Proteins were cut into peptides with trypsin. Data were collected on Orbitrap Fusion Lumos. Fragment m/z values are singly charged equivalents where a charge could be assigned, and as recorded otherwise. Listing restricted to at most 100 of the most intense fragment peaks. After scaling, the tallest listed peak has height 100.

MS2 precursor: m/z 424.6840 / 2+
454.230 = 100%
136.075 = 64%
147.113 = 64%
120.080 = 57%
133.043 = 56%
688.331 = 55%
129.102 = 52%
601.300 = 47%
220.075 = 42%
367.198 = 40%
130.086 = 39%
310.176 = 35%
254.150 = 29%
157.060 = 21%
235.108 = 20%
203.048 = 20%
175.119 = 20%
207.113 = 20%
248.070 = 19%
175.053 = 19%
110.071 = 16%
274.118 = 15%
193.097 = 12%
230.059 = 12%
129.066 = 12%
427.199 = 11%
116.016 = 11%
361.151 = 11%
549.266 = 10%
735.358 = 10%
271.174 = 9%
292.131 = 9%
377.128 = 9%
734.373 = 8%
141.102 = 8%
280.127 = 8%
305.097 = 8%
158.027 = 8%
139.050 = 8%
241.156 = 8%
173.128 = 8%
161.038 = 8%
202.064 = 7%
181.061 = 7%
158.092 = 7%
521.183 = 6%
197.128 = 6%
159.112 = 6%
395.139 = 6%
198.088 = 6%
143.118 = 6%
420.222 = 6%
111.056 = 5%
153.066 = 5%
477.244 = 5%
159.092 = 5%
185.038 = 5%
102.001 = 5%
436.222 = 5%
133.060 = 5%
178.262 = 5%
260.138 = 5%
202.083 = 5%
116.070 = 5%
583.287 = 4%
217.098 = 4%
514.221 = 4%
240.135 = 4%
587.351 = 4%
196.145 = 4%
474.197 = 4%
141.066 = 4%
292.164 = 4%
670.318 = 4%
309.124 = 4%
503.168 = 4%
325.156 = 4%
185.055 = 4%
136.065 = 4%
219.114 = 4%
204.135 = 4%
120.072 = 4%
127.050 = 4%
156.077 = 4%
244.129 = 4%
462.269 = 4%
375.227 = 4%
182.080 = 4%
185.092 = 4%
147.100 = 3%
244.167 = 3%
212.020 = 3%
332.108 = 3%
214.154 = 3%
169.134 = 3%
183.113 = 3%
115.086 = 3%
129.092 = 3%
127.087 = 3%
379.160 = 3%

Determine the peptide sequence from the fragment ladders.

Taking the precursor at m/z 424.6840 with its charge of 2+, we get a neutral mass of 847.353 Da.

Stepping through the y ions from the C-terminus, beginning from water plus a proton (19.018):
y1 147.113: +128.095 = K
y2 310.176: +163.063 = Y
y3 367.198: +57.022 = G
y4 454.230: +87.032 = S
y5 601.300: +147.070 = F
y6 688.331: +87.031 = S
What is left from the last y ion to MH+: 160.03 = C(+57.02)

b series from the N-terminal end, starting value H+ (1.007):
b2 248.070: +247.063 = a gap that could be C(+57.02) + S
b3 395.139: +147.069 = F

The spectrum is assigned to C[Carbamidomethyl]SFSGYK, calculated mass 847.353 Da.

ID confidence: very strong, 99%
Annotation: 120.080: Imm-F | 129.102: y1-H2O | 130.086: y1-NH3 | 133.043: a1 | 136.075: Imm-Y | 147.113: y1 | 207.113: internal SF-CO | 217.098: internal SF-H2O | 220.075: a2 | 230.059: b2-H2O | 235.108: internal SF | 248.070: b2 | 274.118: internal FSG-H2O | 292.131: internal FSG | 292.164: y2-H2O | 310.176: y2 | 367.198: y3 | 377.128: b3-H2O | 379.160: internal SFSG | 395.139: b3 | 436.222: y4-H2O | 454.230: y4 | 521.183: b5-H2O | 583.287: y5-H2O | 601.300: y5 | 670.318: y6-H2O | 688.331: y6